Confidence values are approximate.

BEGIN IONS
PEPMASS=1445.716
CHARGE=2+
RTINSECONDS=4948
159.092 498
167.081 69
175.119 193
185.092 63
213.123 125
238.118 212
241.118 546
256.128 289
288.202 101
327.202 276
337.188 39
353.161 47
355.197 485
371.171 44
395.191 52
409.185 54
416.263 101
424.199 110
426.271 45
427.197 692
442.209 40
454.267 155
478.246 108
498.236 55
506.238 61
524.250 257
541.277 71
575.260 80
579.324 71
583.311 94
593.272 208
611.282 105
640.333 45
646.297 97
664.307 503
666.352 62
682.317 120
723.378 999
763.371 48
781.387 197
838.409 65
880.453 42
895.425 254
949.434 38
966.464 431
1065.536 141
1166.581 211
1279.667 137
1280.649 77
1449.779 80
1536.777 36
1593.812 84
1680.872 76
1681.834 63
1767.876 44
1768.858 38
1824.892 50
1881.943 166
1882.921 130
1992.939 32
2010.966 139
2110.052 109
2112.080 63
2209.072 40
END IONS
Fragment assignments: 175.119 is y1; 288.202 is y2; 416.263 is y3; 579.324 is y4; 666.352 is y5; 723.378 is y6; 838.409 is y7; 895.425 is y8; 966.464 is y9; 1065.536 is y10; 1166.581 is y11; 1279.667 is y12; 1449.779 is y14; 1536.777 is y15; 1593.812 is y16; 1680.872 is y17; 1767.876 is y18; 1824.892 is y19; 1881.943 is y20; 2010.966 is y21; 2110.052 is y22; 2209.072 is y23; 241.118 is b2; 427.197 is b3; 524.250 is b4; 611.282 is b5; 682.317 is b6; 781.387 is b7; 880.453 is b8; 949.434 is y9-NH3; 1992.939 is y21-H2O; 409.185 is b3-H2O; 506.238 is b4-H2O; 593.272 is b5-H2O; 664.307 is b6-H2O; 763.371 is b7-H2O; 213.123 is a2; 167.081 is int PS-H2O; 185.092 is int PS; 238.118 is int PSA-H2O; 256.128 is int PSA; 353.161 is int WPS-H2O; 355.197 is int PSAV; 371.171 is int WPS; 442.209 is int WPSA; 454.267 is int PSAVV; 583.311 is int PSAVVE; 159.092 is immonium W
Interpretation: [Delta:H(2)C(2)]-VDWPSAVVEGGSSGSGLLTVAGDGSYQLR
Match confidence: 0.90
Calculated mass: 2889.4145 Da
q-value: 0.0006
Neutral mass: 2889.417 Da

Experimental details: The digestion used trypsin. The instrument used was Q Exactive HF.